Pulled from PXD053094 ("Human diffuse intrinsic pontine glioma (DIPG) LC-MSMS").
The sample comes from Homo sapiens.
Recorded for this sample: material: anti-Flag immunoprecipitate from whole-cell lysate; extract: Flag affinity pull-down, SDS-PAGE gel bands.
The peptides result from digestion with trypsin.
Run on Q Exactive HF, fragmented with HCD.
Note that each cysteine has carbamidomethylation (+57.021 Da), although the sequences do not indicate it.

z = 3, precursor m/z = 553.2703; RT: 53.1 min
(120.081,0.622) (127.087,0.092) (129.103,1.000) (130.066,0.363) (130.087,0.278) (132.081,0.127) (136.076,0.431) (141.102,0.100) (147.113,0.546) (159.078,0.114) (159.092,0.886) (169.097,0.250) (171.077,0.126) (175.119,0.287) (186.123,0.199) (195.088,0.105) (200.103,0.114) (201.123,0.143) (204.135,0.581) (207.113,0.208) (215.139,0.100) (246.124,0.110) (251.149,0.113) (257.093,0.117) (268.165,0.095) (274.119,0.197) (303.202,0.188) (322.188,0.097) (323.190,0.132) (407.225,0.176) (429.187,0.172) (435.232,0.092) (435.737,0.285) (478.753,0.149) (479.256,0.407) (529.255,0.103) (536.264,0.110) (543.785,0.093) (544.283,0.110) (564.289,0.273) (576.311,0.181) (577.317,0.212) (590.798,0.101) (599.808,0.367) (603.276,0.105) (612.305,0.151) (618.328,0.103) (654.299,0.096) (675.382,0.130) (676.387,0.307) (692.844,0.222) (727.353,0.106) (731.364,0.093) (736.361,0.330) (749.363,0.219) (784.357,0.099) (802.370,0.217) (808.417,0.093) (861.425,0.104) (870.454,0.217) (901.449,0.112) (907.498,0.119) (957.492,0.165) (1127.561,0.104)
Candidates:
#1 WSWAGALHHSSPGHK: confident, 99%
Modified residues: none | Elemental formula: C76H104N24O19 | Mass error: -1.1 ppm | Explained intensity: 38% | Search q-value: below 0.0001 | Source protein: MAP7 domain-containing protein 1 (MAP7D1, Q3KQU3) | Neutral mass: 1656.789 Da
What each peak is:
129.10  y1-18
159.09  imm W
147.11  y1
599.81  y12^2+
736.36  y14^2+
130.09  y1-17
564.29  y11^2+
692.84  y13^2+
749.36  y7
274.12  b2
612.31  y6
200.10  int. AGA
246.12  a2
727.35  y14-18^2+
1127.56  y11
590.80  y12-18^2+
322.19  int. ALH
731.36  y7-18